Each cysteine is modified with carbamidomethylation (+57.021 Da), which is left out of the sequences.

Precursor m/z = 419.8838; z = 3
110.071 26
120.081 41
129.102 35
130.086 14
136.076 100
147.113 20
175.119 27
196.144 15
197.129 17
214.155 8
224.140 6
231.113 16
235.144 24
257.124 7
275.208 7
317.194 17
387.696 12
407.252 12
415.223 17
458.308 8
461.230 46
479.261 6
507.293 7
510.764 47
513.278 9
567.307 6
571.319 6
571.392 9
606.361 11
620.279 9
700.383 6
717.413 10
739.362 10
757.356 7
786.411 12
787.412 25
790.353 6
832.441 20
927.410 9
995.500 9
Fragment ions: 136.076 [immonium Y]; 129.102 [y1-H2O]; 235.144 [a2]; 832.441 [y7]; 147.113 [y1]; 130.086 [y1-NH3]; 717.413 [y6]; 995.500 [y8]; 275.208 [y2]; 700.383 [y6-NH3]
Proposed sequence: YVYDEDVVKK
Estimated confidence: 99%
Lower-ranked matches: -
Peptide ends: one end was not made by the enzyme
Residues the ladder does not order: Y1-V2, E5-V8

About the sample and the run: Digestion of the proteins employed trypsin. Acquisition instrument: Orbitrap Exploris 480.